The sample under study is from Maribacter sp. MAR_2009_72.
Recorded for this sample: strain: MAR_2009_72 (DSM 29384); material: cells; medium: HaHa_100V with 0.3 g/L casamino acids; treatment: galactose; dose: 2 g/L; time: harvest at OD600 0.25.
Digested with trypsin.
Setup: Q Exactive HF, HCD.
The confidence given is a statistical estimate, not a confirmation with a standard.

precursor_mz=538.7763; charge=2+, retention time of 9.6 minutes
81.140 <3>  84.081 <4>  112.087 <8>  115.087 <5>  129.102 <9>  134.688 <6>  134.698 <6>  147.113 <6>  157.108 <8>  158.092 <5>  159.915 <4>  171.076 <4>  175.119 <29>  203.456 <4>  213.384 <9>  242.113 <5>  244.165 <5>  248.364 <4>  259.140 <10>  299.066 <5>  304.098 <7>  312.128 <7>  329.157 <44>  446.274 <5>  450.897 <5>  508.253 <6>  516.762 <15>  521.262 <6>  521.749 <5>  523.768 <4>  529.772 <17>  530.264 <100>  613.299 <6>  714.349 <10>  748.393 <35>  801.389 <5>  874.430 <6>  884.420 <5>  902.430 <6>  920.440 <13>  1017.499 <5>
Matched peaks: 175.119 -> y1, 748.393 -> y7, 920.440 -> y9, 329.157 -> b3, 613.299 -> b6, 714.349 -> b7, 801.389 -> b8, 902.430 -> b9, 157.108 -> y1-H2O, 158.092 -> y1-NH3, 259.140 -> y2-NH3, 312.128 -> b3-NH3, 884.420 -> b9-H2O, 874.430 -> a9, 529.772 -> precursor-H2O^2, 530.264 -> precursor-NH3^2, 112.087 -> imm R-NH3
Best hit: RGDIGNTSTR
Reliability: high, 99%
Other possibilities: none
PTMs: none
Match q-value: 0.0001
Precursor neutral mass: 1075.538 Da
Residues whose order the peaks leave open: G2-D3, I4-N6